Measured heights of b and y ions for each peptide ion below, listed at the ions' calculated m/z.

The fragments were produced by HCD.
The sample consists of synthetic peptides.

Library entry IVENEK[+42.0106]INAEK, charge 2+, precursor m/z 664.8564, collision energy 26
147.11|7 = y1,
213.16|57 = b2,
276.16|6 = y2,
342.20|11 = b3,
347.19|10 = y3,
437.24|2 = y7^2,
456.25|3 = b4,
461.24|34 = y4,
494.26|5 = y8^2,
527.28|2 = b9^2,
558.78|15 = y9^2,
574.32|23 = y5,
585.29|7 = b5,
608.31|13 = y10^2,
744.43|24 = y6,
755.39|5 = b6,
868.48|3 = b7,
873.47|15 = y7,
987.51|41 = y8,
1053.56|2 = b9,
1116.55|100 = y9,
1215.62|11 = y10

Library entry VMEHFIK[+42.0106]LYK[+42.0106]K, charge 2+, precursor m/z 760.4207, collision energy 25
147.11|27 = y1,
231.12|14 = b2,
317.22|47 = y2,
360.16|7 = b3,
464.24|2 = b7^2,
480.28|42 = y3,
497.22|38 = b4,
520.78|4 = b8^2,
580.84|100 = y8^2,
593.37|32 = y4,
602.32|2 = b9^2,
644.29|42 = b5,
645.37|72 = y9^2,
687.37|10 = b10^2,
710.89|52 = y10^2,
757.37|36 = b6,
763.47|53 = y5,
876.56|65 = y6,
927.48|31 = b7,
1023.62|73 = y7,
1040.56|42 = b8,
1160.68|26 = y8,
1203.62|36 = b9,
1289.73|20 = y9,
1373.73|24 = b10

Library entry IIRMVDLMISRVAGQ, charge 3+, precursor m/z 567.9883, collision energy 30
147.08|27 = y1,
204.10|24 = y2,
227.18|18 = b2,
275.14|5 = y3,
364.71|10 = b6^2,
365.71|11 = y7^2,
383.28|4 = b3,
530.30|11 = y5,
617.34|100 = y6,
664.88|17 = b11^2,
714.41|10 = b12^2,
728.41|69 = b6,
730.42|98 = y7,
749.93|38 = b13^2,
778.44|11 = b14^2,
794.94|4 = y14^2,
841.50|72 = b7,
861.46|22 = y8,
972.54|50 = b8,
974.55|14 = y9

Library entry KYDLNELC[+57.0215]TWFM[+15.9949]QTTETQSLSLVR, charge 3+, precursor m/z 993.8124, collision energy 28
175.12|33 = y1,
387.27|17 = y3,
474.30|50 = y4,
520.28|14 = b4,
587.39|14 = y5,
674.42|58 = y6,
763.36|32 = b6,
802.48|37 = y7,
876.45|36 = b7,
903.53|90 = y8,
1032.57|59 = y9,
1036.48|28 = b8,
1133.62|100 = y10,
1137.52|42 = b9,
1234.66|59 = y11,
1323.60|43 = b10,
1362.72|47 = y12,
1470.67|22 = b11,
1509.76|27 = y13

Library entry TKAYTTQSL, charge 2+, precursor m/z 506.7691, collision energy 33
132.10|74 = y1,
219.13|100 = y2,
230.15|32 = b2,
301.19|16 = b3,
333.68|2 = b6^2,
347.19|8 = y3,
397.71|2 = b7^2,
441.22|5 = b8^2,
448.24|3 = y4,
464.25|27 = b4,
549.29|3 = y5,
565.30|19 = b5,
666.35|14 = b6,
712.35|1 = y6,
794.40|18 = b7,
881.44|8 = b8,
911.48|1 = y8

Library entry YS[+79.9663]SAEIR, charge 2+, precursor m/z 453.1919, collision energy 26
175.12|20 = y1,
244.65|2 = y4^2,
288.20|69 = y2,
331.07|30 = b2,
417.25|31 = y3,
418.10|2 = b3,
488.28|54 = y4,
489.14|2 = b4,
575.31|100 = y5,
618.18|1 = b5,
742.31|45 = y6

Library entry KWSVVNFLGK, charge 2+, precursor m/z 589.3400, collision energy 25
204.13|25 = y2,
315.18|25 = b2,
677.40|12 = y6,
863.50|100 = y8,
974.55|12 = b8,
1049.58|100 = y9

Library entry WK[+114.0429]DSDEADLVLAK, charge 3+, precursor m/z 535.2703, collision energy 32
147.11|24 = y1,
218.15|41 = y2,
272.20|2 = y5^2,
331.23|61 = y3,
365.23|1 = y7^2,
373.66|6 = b5^2,
429.22|11 = b2,
430.30|60 = y4,
438.18|4 = b6^2,
473.70|2 = b7^2,
531.21|6 = b8^2,
543.39|49 = y5,
544.25|9 = b3,
631.28|4 = b4,
658.41|100 = y6,
709.36|4 = y12^2,
729.45|53 = y7,
746.31|36 = b5,
858.49|8 = y8,
875.35|33 = b6,
946.39|3 = b7,
973.52|2 = y9,
1061.42|17 = b8,
1174.50|3 = b9,
1273.57|1 = b10

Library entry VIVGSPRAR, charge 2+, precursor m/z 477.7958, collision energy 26
175.12|23 = y1,
213.16|85 = b2,
312.23|9 = b3,
322.19|12 = y6^2,
371.72|77 = y7^2,
428.26|34 = y8^2,
456.28|4 = b5,
499.31|22 = y4,
586.34|15 = y5,
643.36|58 = y6,
709.44|4 = b7,
742.43|100 = y7,
780.47|12 = b8

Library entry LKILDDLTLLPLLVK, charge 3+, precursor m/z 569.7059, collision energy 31
147.11|4 = y1,
242.19|4 = b2,
246.18|4 = y2,
285.20|9 = y5^2,
341.75|3 = y6^2,
349.71|1 = b6^2,
355.27|3 = b3,
359.27|7 = y3,
456.77|2 = b8^2,
468.35|3 = b4,
472.35|2 = y4,
569.40|100 = y5,
583.38|1 = b5,
682.49|25 = y6,
698.41|10 = b6,
795.57|19 = y7,
811.49|8 = b7,
896.62|7 = y8,
912.54|14 = b8,
1025.62|16 = b9,
1138.71|1 = b10

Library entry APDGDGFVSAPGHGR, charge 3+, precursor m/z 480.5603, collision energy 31
169.10|9 = b2,
175.12|5 = y1,
185.10|5 = y3^2,
213.61|2 = y4^2,
232.14|4 = y2,
262.14|70 = y5^2,
284.12|2 = b3,
297.66|6 = y6^2,
341.17|4 = y7^2,
369.20|5 = y3,
390.71|3 = y8^2,
426.22|20 = y4,
456.17|3 = b5,
492.75|1 = y10^2,
513.19|5 = b6,
523.27|100 = y5,
578.78|3 = y12^2,
594.31|13 = y6,
636.29|4 = y13^2,
660.26|19 = b7,
681.34|39 = y7,
684.82|3 = y14^2,
759.33|4 = b8,
780.41|9 = y8,
846.36|4 = b9

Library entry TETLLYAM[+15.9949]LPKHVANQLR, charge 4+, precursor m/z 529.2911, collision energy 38
175.12|33 = y1,
231.10|75 = b2,
288.20|6 = y2,
332.15|17 = b3,
354.88|2 = y9^3,
416.26|9 = y3,
419.24|37 = y7^2,
445.23|4 = b4,
465.26|5 = y12^3,
483.29|10 = y8^2,
530.30|32 = y4,
531.81|73 = y9^2,
558.31|4 = b5,
588.35|20 = y10^2,
601.34|72 = y5,
661.87|20 = y11^2,
697.39|57 = y12^2,
700.41|59 = y6,
721.38|3 = b6,
757.41|3 = b13^2,
778.92|57 = y13^2,
835.46|19 = y14^2,
837.47|61 = y7,
965.56|14 = y8,
1062.62|100 = y9,
1175.70|12 = y10